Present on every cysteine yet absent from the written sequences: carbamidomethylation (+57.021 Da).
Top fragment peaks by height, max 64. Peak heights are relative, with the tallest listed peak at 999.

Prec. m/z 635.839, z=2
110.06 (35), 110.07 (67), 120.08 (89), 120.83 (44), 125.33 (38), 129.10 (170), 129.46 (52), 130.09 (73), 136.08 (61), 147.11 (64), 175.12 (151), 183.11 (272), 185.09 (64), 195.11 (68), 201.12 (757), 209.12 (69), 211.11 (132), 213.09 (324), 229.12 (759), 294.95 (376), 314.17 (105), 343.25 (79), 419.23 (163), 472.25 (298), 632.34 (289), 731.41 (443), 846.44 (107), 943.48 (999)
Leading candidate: EVVPDVNVSGQK [0.99]
Modifications: none
Formula: C54H91N15O20
Monoisotopic mass: 1269.6565 Da
Bond coverage: 7 of 11
Order taken from the database: E1-V2, N7-V8, S9-Q11
Identified fragments:
943.48 → y9
229.12 → b2
201.12 → a2
731.41 → y7
213.09 → int(PD)
472.25 → y9 2+
632.34 → y6
129.10 → y1-H2O
419.23 → y4
211.11 → b2-H2O
846.44 → y8
130.09 → y1-NH3
147.11 → y1
185.09 → int(PD-CO)

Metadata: Sample from Homo sapiens. Fragmentation method: HCD.